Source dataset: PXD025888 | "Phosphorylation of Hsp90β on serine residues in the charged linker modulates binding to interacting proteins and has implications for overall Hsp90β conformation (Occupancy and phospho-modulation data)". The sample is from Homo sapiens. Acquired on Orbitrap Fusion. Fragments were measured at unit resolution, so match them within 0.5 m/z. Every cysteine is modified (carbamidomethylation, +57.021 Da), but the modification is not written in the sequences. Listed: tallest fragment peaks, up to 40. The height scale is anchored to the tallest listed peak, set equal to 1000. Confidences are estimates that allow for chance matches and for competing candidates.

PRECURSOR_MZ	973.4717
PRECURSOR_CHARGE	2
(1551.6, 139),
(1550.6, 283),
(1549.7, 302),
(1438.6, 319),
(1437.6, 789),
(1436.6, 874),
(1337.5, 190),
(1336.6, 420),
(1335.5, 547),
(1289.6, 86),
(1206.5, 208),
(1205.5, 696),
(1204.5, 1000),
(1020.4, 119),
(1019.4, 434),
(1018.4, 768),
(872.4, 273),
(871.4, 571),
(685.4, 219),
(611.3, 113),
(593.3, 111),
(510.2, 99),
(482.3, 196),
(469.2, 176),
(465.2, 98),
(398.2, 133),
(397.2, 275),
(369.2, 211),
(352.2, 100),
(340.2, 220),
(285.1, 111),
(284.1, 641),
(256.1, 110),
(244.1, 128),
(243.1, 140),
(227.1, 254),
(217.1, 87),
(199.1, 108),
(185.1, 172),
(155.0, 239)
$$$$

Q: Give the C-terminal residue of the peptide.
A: Arginine, written R.

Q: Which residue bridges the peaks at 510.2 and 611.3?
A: The residue matching the gap of 101.1 is threonine (T), residue mass 101.0.

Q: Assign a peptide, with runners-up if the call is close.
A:
1. GPELLTMWFGESEANVR(+10.01): 0.99

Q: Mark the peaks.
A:
- b2, 155.0
- y1, 185.1
- a3, 256.1
- y2 or b3, 284.1
- a4, 369.2
- b4, 397.2
- y3, 398.2
- y4, 469.2
- a5, 482.3
- b5, 510.2
- b6-18, 593.3
- b6, 611.3
- y6, 685.4
- y8, 871.4
- y8 iso1, 872.4
- y9, 1018.4
- y9 iso1, 1019.4
- y10, 1204.5
- y10 iso1, 1205.5
- y11, 1335.5
- y11 iso1, 1336.6
- y12, 1436.6
- y12 iso1, 1437.6
- y13, 1549.7
- y13 iso1, 1550.6

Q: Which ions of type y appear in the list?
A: y1, y3, y4, y6, y8, y9, y10, y11, y12 and y13.